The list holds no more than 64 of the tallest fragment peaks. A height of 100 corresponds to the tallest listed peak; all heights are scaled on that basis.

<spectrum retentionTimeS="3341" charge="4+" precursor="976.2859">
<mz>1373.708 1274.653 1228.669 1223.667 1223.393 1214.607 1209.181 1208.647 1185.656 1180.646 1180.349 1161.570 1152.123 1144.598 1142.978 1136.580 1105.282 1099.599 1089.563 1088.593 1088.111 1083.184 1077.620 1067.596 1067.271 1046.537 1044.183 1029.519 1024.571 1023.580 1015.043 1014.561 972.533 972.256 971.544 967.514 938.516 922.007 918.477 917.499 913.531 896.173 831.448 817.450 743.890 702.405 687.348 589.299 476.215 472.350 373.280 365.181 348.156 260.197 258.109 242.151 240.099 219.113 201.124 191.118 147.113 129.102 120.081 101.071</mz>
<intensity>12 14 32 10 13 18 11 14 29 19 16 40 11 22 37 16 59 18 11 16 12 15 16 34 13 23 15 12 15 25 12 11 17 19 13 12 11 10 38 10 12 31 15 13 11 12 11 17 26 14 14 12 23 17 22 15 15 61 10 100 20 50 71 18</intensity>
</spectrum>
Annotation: immonium Q = 101.071 | immonium F = 120.081 | y1-H2O = 129.102 | y1 = 147.113 | a2 = 191.118 | b2 = 219.113 | internal EQ-H2O = 240.099 | internal QL = 242.151 | internal EQ = 258.109 | y2 = 260.197 | b3 = 348.156 | y3 = 373.280 | y4 = 472.350 | b4 = 476.215 | b5 = 589.299 | b12^2+ = 687.348 | y6 = 702.405 | b13^2+ = 743.890 | y7 = 831.448 | y8 = 918.477 | y24^3+ = 938.516 | y25^3+ = 971.544 | y18^2+ = 1014.561 | y27^3+ = 1023.580 | b27^3+ = 1024.571 | y9-NH3 = 1029.519 | y9 = 1046.537 | y28^3+ = 1067.271 | b28^3+ = 1067.596 | y19^2+ = 1088.111 | y29^3+ = 1105.282 | y30^3+ = 1142.978 | y20^2+ = 1152.123 | y10 = 1161.570 | y31^3+ = 1185.656 | y21^2+ = 1208.647 | y32^3+ = 1228.669 | y11 = 1274.653 | b12 = 1373.708
First choice: AFEQLNMGVVRQLLQFGIKKIDVIDQSEDDVLIK, 99%
Modified residues: none
Calculated monoisotopic mass: 3901.1023 Da
Share of listed intensity explained: 72%
Bonds covered: 23 of 33
Species: Akkermansia muciniphila

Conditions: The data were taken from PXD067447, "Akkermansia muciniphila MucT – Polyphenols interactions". organism=Akkermansia muciniphila ATCC BAA-835. The sample: strain: MucT (ATCC BAA-835); material: cells; medium: basal medium; treatment: vehicle control; time: 12 h. Cleavage enzyme: trypsin. Instrument and fragmentation method: Orbitrap Exploris 480, HCD.